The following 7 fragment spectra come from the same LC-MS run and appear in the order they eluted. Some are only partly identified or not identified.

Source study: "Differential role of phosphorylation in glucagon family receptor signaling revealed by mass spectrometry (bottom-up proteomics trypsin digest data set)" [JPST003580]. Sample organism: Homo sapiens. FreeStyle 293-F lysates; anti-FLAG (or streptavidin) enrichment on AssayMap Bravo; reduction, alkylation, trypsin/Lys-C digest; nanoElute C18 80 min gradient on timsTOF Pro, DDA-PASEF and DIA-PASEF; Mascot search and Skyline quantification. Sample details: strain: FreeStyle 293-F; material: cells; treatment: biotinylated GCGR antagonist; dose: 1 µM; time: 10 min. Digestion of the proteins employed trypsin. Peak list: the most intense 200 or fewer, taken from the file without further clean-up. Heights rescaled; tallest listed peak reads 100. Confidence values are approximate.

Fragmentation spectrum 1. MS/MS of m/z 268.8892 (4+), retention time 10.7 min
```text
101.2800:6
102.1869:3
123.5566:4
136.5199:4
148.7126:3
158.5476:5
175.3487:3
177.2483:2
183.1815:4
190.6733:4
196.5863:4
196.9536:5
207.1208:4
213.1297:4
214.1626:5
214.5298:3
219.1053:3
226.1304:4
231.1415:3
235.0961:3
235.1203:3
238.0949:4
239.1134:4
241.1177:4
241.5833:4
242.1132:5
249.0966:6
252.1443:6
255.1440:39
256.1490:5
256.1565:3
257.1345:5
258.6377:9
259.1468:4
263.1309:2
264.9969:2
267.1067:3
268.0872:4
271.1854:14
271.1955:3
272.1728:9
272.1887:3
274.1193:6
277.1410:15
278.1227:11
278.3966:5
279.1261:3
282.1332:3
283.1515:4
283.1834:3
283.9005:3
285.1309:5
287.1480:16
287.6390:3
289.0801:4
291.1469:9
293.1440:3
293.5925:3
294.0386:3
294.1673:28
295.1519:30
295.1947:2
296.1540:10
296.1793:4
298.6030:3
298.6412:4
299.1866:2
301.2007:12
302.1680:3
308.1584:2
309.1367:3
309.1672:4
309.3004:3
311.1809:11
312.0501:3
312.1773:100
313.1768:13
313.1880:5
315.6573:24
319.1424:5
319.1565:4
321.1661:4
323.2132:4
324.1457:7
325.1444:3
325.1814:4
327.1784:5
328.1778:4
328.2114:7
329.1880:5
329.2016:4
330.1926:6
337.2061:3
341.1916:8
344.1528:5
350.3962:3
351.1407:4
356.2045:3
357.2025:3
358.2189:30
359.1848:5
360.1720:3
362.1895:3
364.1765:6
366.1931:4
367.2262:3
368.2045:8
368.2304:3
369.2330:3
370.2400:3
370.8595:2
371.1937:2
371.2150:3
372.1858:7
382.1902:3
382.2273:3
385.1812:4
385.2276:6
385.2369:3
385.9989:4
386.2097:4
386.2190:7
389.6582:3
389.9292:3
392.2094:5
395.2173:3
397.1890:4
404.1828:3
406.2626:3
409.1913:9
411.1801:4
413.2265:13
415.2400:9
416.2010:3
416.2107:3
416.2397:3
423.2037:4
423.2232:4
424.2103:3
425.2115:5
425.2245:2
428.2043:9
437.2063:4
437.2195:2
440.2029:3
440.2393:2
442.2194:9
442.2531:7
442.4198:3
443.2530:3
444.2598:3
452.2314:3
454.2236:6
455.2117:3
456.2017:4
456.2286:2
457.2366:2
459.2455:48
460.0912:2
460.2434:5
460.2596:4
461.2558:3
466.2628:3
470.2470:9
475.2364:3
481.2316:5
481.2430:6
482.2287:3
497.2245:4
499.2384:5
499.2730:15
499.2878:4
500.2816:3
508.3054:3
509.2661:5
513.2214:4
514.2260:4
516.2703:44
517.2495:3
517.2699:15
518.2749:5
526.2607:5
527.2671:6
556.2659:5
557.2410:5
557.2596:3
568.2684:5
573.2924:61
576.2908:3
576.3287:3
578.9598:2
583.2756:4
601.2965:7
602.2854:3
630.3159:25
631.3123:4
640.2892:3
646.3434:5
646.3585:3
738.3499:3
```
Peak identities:
mz,ion
255.1440,b2-NH3
256.1490,b2-NH3 M+1
258.6377,y4 2+
272.1728,b2
287.1480,y5 2+
294.1673,y2-H2O
295.1519,y2-NH3
296.1540,y2-NH3 M+1
301.2007,a3
311.1809,b3-H2O
312.1773,y2
315.6573,y6 2+
319.1424,GGGF internal
329.1880,b3
356.2045,R(+28.03)GGG internal
358.2189,a4
368.2045,b4-H2O
372.1858,b9-H2O 2+
386.2190,b4
425.2245,b5-H2O
442.2194,y3-NH3
459.2455,y3
499.2384,y4-NH3
516.2703,y4
517.2699,y4 M+1
518.2749,y4 M+2
556.2659,y5-NH3
573.2924,y5
630.3159,y6
Peptide call: SR(+28.03)GGGGGGFHR - probable
Molecular formula: C44H69N19O13; Protein's organism: Homo sapiens

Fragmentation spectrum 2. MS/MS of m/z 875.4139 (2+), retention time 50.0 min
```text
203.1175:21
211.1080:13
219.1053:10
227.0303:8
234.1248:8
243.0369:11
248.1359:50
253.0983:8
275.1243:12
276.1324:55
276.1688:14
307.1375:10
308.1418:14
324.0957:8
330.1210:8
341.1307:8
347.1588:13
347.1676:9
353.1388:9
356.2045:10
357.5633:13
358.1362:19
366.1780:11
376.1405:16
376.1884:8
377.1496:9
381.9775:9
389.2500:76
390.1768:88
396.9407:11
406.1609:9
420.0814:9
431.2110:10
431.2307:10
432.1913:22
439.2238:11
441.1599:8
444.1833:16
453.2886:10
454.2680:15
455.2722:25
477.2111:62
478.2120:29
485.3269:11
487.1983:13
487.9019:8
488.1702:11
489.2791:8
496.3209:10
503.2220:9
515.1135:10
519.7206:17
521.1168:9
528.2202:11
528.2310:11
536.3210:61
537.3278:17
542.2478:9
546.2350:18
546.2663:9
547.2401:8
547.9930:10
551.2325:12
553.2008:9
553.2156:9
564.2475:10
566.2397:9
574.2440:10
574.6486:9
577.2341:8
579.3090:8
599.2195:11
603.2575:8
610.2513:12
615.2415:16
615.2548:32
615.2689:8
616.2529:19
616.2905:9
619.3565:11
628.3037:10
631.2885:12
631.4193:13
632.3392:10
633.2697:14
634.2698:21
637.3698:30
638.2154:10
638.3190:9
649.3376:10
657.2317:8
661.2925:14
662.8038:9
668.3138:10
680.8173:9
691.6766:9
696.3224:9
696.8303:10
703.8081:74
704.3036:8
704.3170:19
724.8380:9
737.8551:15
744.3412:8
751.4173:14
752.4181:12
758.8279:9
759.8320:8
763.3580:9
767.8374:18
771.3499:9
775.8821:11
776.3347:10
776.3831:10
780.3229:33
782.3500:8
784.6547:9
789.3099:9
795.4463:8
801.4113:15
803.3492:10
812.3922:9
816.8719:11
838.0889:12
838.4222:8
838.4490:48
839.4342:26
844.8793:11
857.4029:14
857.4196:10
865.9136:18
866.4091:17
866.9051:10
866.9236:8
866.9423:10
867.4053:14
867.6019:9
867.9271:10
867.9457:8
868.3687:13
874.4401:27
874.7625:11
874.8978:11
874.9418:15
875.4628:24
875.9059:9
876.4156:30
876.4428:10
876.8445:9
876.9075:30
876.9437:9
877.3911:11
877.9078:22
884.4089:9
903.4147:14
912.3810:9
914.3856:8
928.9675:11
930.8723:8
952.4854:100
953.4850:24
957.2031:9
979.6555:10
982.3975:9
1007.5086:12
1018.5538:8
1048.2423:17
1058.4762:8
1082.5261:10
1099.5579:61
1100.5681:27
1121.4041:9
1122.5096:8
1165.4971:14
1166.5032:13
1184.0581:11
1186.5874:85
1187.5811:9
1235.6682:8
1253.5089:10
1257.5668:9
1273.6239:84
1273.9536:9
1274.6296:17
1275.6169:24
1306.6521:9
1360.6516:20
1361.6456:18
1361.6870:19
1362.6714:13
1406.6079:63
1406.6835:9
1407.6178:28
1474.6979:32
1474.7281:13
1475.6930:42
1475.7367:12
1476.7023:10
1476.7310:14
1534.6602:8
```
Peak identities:
mz,ion
248.1359,a2
276.1324,b2
276.1688,y2
389.2500,y3
390.1768,b3
477.2111,b4
478.2120,b4 M+1
536.3210,y4
537.3278,y4 M+1
546.2350,b5-H2O
547.2401,b5-H2O M+1
564.2475,b5
619.3565,y5-H2O
628.3037,y11-H2O 2+
633.2697,b6-H2O
637.3698,y5
737.8551,y13 2+
751.4173,y6
752.4181,y6 M+1
780.3229,b7-H2O
838.4490,y7
912.3810,b8
952.4854,y8
953.4850,y8 M+1
982.3975,b9-NH3
1082.5261,y9-NH3
1099.5579,y9
1100.5681,y9 M+1
1186.5874,y10
1187.5811,y10 M+1
1273.6239,y11
1274.6296,y11 M+1
1360.6516,y12
1361.6456,y12 M+1
1474.6979,y13
1475.6930,y13 M+1
1476.7023,y13 M+2
Peptide call: (+57.02)-AFNSSSFNSNTFLTR - likely

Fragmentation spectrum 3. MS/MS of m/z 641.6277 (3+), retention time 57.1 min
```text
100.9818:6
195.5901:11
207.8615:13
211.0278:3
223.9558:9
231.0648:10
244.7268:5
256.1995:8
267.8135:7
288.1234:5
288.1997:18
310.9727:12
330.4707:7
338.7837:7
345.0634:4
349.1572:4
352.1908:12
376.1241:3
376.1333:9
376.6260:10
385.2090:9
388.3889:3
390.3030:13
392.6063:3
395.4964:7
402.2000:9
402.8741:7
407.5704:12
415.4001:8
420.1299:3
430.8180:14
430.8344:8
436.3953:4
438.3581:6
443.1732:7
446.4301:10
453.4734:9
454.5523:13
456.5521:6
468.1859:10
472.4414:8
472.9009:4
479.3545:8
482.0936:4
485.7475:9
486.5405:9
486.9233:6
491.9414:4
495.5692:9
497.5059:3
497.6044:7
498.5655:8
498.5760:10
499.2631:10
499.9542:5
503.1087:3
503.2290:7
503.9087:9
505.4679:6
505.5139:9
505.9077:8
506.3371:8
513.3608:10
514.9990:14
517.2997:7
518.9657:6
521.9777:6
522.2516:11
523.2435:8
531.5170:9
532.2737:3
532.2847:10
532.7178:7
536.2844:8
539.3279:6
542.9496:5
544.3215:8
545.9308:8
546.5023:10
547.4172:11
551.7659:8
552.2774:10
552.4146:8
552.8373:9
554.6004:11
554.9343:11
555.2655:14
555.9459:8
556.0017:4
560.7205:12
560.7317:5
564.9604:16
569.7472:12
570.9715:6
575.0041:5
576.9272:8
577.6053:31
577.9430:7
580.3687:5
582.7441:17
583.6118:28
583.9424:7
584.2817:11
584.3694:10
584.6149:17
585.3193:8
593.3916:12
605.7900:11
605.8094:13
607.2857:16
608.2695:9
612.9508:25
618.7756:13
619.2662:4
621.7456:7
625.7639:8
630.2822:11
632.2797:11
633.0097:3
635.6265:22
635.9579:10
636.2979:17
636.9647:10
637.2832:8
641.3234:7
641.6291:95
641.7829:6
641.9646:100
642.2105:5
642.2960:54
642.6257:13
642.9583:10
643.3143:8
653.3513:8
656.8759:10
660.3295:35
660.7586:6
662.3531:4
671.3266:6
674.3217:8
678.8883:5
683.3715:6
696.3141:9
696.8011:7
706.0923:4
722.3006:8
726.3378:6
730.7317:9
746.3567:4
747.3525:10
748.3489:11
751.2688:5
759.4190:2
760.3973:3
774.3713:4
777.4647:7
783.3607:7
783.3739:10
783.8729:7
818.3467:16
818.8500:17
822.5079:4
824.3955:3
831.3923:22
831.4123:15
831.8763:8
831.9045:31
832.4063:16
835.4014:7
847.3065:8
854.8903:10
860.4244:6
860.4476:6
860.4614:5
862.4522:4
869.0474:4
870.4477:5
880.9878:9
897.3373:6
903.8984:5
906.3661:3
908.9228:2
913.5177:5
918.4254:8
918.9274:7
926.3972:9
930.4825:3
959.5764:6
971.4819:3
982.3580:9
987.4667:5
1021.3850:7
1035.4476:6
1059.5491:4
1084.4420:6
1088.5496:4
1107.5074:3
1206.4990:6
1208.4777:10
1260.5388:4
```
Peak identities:
mz,ion
288.1997,y2
485.7475,y8-H2O 2+
532.2737,y4
554.6004,y15 3+
554.9343,y15 3+ M+1
555.2655,y15 3+ M+2
583.6118,y16 3+
583.9424,y16 3+ M+1
584.2817,y16 3+ M+2
584.6149,y16 3+ M+3
635.6265,precursor-H2O 3+
635.9579,precursor-H2O 3+ M+1
636.2979,precursor-H2O 3+ M+2
641.6291,precursor 3+
641.9646,precursor 3+ M+1
642.2960,precursor 3+ M+2
642.6257,precursor 3+ M+3
660.3295,y5
747.3525,y13 2+
831.3923,y15 2+
860.4476,y7
918.4254,y17 2+
918.9274,y17 2+ M+1
971.4819,y8-NH3
1059.5491,y9
Peptide call: SSSPAPADIAQTVQEDLR with a calcium ion in place of two protons (+37.947 Da) (unlocalised) - unlikely

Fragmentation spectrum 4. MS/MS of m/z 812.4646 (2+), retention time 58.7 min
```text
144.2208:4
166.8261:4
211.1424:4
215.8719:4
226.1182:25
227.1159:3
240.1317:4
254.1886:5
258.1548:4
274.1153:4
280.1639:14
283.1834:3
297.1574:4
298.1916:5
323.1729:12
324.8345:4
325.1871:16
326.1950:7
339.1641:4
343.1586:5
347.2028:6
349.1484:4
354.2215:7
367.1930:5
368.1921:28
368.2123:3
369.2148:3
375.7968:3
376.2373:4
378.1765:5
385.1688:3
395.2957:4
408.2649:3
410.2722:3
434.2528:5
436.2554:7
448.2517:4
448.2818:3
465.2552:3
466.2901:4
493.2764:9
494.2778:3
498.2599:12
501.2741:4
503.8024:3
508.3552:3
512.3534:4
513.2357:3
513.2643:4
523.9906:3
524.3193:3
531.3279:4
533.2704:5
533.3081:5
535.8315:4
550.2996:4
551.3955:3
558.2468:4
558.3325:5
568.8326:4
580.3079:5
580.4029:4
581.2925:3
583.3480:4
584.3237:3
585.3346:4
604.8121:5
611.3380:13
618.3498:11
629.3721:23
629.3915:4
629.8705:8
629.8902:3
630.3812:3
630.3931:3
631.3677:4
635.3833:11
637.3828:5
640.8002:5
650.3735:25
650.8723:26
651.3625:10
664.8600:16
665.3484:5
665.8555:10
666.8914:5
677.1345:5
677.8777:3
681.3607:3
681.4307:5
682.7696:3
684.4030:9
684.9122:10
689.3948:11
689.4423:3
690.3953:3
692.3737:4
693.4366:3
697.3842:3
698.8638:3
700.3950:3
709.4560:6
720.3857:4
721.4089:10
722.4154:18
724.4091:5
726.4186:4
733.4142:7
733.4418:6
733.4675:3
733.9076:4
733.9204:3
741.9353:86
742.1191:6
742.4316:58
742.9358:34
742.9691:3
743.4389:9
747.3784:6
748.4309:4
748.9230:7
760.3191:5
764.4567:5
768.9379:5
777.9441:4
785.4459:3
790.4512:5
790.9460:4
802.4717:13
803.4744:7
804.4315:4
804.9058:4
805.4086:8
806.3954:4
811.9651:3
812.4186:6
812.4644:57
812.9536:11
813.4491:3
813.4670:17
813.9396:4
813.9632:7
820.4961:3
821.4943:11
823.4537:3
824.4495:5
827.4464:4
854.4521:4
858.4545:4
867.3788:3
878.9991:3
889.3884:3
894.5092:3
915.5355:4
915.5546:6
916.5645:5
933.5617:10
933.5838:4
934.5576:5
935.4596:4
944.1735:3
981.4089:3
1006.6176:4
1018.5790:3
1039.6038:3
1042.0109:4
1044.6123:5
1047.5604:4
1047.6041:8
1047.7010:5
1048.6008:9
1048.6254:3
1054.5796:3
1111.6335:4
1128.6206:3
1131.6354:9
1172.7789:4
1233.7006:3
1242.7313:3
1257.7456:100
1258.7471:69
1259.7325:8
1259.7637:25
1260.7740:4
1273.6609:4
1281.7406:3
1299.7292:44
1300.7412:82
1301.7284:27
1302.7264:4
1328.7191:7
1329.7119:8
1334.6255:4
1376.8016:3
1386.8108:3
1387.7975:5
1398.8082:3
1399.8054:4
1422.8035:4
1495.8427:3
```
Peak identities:
mz,ion
226.1182,b2
325.1871,b3
493.2764,b5
494.2778,b5 M+1
531.3279,y5
580.3079,b6
618.3498,y6
650.3735,y13 2+
650.8723,y13 2+ M+1
689.3948,y7
690.3953,y7 M+1
748.4309,y15 2+
785.4459,y8-NH3
802.4717,y8
803.4744,y8 M+1
804.4315,b8-H2O
915.5546,y9
916.5645,y9 M+1
1044.6123,y10
1131.6354,y11
1299.7292,y13
1398.8082,y14
1399.8054,y14 M+1
1495.8427,y15
Peptide call: (+57.02)-APVPASELLASGVLSR - likely

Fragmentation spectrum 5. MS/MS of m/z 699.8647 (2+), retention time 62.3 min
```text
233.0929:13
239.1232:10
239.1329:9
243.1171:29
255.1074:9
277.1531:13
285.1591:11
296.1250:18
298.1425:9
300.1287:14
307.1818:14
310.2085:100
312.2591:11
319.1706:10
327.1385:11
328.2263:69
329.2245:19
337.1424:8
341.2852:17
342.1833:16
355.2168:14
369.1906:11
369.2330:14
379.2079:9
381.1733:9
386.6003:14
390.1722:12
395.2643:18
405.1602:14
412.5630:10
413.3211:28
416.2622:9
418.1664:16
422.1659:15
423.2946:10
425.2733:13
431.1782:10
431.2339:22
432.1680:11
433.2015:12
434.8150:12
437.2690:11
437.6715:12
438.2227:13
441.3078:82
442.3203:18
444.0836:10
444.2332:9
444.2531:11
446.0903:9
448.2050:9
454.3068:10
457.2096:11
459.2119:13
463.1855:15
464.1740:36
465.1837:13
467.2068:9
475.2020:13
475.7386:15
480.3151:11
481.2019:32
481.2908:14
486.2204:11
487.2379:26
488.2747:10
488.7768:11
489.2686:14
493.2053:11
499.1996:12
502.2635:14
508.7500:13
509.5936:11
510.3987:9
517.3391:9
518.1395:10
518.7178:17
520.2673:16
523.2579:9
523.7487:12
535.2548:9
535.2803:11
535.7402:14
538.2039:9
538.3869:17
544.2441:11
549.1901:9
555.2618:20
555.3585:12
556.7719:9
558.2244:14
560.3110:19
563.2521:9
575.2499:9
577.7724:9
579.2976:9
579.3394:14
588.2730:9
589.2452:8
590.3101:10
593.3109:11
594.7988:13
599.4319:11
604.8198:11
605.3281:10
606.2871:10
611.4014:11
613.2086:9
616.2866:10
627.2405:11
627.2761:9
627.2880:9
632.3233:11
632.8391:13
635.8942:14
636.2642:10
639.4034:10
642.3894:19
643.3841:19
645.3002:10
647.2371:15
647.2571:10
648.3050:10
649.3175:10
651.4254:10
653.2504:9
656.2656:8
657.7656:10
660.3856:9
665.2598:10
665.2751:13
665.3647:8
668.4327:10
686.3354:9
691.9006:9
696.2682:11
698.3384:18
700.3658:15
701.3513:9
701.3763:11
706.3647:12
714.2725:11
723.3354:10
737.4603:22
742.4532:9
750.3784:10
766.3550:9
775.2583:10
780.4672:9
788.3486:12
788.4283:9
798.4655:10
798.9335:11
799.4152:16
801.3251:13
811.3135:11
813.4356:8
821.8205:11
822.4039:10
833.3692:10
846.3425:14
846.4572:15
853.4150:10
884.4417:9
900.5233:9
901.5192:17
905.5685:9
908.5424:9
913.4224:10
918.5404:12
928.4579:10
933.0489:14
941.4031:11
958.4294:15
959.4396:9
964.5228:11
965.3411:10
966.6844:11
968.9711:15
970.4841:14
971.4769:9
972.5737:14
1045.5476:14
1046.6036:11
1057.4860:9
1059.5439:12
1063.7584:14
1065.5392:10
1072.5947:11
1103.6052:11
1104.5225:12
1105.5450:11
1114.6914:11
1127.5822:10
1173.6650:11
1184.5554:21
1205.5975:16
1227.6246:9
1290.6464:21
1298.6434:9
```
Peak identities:
mz,ion
296.1250,y2
300.1287,GAGN internal
310.2085,b3-H2O
328.2263,b3
423.2946,b4-H2O
441.3078,b4
464.1740,y5-NH3
481.2019,y5
627.2405,y6-NH3
668.4327,b7
714.2725,y7-NH3
737.4603,b8-H2O
900.5233,b9-H2O
918.5404,b9
941.4031,y10-NH3
958.4294,y10
959.4396,y10 M+1
1046.6036,b11
1103.6052,b12
Peptide call: ITLIIGGSYGAGNY - possible

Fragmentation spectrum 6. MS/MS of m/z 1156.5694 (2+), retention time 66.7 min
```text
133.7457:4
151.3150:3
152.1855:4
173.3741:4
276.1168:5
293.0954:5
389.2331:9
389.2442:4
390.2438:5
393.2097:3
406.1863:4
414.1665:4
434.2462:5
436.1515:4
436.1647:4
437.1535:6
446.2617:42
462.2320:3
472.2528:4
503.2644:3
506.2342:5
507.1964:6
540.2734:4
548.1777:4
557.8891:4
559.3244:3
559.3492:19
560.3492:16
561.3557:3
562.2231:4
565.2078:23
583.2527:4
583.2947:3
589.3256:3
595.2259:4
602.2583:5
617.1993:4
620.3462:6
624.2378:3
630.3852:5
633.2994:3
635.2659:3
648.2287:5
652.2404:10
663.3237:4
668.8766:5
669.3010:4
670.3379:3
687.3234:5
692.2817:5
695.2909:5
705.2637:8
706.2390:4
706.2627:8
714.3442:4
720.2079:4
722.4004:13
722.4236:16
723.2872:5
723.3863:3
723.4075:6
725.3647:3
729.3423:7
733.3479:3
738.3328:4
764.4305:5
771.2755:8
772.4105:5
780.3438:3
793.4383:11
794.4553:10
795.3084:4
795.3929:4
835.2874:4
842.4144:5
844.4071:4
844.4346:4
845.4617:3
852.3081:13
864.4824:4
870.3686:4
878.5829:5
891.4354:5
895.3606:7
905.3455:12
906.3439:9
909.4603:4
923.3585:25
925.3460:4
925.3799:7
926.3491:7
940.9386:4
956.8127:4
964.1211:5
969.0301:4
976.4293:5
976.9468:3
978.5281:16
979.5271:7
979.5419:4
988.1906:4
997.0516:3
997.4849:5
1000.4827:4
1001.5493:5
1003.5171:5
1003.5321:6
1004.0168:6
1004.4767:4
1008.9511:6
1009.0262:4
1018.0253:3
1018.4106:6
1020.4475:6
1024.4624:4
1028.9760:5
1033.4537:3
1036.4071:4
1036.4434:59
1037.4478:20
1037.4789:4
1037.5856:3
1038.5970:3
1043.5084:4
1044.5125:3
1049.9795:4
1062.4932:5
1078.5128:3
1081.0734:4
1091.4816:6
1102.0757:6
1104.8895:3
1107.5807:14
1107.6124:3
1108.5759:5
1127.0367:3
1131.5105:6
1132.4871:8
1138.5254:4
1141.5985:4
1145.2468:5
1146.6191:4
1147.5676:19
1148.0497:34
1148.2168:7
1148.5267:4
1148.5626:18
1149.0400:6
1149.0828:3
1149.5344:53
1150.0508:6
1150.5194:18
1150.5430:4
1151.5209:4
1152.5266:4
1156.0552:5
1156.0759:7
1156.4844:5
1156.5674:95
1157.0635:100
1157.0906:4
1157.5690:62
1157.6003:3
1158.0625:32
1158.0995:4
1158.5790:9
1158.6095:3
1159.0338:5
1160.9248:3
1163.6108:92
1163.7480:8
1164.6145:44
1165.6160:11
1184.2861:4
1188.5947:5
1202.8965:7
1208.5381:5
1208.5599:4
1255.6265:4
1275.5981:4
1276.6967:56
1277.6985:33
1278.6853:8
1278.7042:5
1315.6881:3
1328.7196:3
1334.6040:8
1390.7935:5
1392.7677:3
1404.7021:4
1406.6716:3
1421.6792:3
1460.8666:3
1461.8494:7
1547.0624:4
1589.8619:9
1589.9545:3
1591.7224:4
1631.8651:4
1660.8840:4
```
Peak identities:
mz,ion
389.2442,y3
436.1647,b3
446.2617,y4
548.1777,b4-NH3
559.3492,y5
565.2078,b4
652.2404,b5
705.2637,b6-H2O
706.2627,b6-NH3
722.4004,y6
723.2872,b6
793.4383,y7
835.2874,b7-NH3
852.3081,b7
864.4824,y8
895.3606,a8
905.3455,b8-H2O
906.3439,b8-H2O M+1
923.3585,b8
978.5281,y9
979.5271,y9 M+1
1036.4434,b9
1037.4478,b9 M+1
1131.5105,b10-H2O
1132.4871,b10-NH3
1147.5676,precursor-H2O 2+
1148.0497,precursor-NH3 2+
1149.5344,b10
1150.5430,b10 M+1
1156.5674,precursor 2+
1157.0635,precursor 2+ M+1
1157.5690,precursor 2+ M+2
1158.0625,precursor 2+ M+3
1163.6108,y11
1164.6145,y11 M+1
1165.6160,y11 M+2
1276.6967,y12
1277.6985,y12 M+1
1278.7042,y12 M+2
1334.6040,b12
1589.8619,y15
1660.8840,y16
Peptide call: C(+57.02)FQESAEAILGQNAAYLGELK - confident
Molecular formula: C101H158N26O34S; Protein's organism: Homo sapiens

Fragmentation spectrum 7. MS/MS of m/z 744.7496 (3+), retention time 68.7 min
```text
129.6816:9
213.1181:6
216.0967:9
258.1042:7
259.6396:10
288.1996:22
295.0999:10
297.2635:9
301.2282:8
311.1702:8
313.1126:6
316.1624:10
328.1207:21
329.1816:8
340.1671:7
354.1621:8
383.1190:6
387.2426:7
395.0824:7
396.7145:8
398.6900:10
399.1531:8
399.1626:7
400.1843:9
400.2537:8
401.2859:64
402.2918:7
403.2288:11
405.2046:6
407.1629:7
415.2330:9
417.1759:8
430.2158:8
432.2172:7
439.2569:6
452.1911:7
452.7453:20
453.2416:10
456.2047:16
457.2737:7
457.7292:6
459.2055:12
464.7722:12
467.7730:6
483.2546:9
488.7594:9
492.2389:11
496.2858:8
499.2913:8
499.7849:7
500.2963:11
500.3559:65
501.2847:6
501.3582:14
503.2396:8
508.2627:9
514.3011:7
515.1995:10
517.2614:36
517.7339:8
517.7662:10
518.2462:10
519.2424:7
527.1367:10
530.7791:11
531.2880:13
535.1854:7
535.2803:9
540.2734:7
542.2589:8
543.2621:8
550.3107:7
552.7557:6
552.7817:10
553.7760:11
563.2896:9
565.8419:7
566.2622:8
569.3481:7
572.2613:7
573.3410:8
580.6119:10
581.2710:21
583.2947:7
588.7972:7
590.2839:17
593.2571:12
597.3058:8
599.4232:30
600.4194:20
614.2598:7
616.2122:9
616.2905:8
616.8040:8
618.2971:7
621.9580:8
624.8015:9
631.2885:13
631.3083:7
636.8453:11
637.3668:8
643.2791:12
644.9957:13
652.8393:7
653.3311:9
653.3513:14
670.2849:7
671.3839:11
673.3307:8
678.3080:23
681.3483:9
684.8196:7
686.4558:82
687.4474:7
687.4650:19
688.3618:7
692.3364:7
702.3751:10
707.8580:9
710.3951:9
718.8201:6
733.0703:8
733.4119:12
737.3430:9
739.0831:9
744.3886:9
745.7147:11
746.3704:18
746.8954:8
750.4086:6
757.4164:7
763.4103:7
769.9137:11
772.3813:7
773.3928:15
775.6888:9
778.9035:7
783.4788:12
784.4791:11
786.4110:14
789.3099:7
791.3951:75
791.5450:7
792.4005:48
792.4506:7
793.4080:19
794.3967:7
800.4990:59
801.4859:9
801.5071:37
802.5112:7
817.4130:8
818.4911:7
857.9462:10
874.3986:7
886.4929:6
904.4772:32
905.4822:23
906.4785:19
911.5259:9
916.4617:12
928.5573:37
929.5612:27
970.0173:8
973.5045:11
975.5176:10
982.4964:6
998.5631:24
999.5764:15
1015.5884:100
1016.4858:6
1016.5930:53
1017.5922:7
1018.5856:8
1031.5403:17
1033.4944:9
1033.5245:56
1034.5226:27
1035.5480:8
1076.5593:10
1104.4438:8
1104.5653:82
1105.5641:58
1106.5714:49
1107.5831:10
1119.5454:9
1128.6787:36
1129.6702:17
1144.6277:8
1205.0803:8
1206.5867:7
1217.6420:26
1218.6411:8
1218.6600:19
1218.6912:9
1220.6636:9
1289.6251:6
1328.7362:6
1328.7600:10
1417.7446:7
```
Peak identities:
mz,ion
216.0967,SQ internal
288.1996,y2
311.1702,ISQ-H2O internal
316.1624,b2-NH3
329.1816,ISQ internal
401.2859,y3
402.2918,y3 M+1
417.1759,SQNS internal
452.7453,b7 2+
459.2055,ESEI internal
499.2913,y9-H2O 2+
499.7849,y9-NH3 2+
500.3559,y4
501.3582,y4 M+1
508.2627,b8-H2O 2+
517.2614,b8 2+
517.7662,b8 2+ M+1
552.7817,b9 2+
599.4232,y5
652.8393,b11 2+
678.3080,b5
686.4558,y6
687.4650,y6 M+1
707.8580,b12-H2O 2+
773.3928,b6-H2O
783.4788,y7-NH3
784.4791,y7-NH3 M+1
791.3951,b6
792.4005,b6 M+1
793.4080,b6 M+2
800.4990,y7
801.5071,y7 M+1
802.5112,y7 M+2
817.4130,b14 2+
857.9462,b15-H2O 2+
904.4772,b7
905.4822,b7 M+1
906.4785,b7 M+2
911.5259,y8-NH3
928.5573,y8
929.5612,y8 M+1
998.5631,y9-NH3
1015.5884,y9
1016.4858,b8-NH3
1016.5930,y9 M+1
1017.5922,y9 M+2
1033.5245,b8
1034.5226,b8 M+1
1076.5593,a9
1104.5653,b9
1105.5641,b9 M+1
1106.5714,b9 M+2
1107.5831,b9 M+3
1128.6787,y10
1217.6420,b10
1218.6411,b10 M+1
1328.7600,y12
Peptide call: (+57.02)-KFESEILEAISQNSVVIIR - possible / KFESE(+57.02)ILEAISQNSVVIIR - unlikely / KFE(+57.02)SEILEAISQNSVVIIR - unlikely / K(+57.02)FESEILEAISQNSVVIIR - unlikely
Protein's organism: Homo sapiens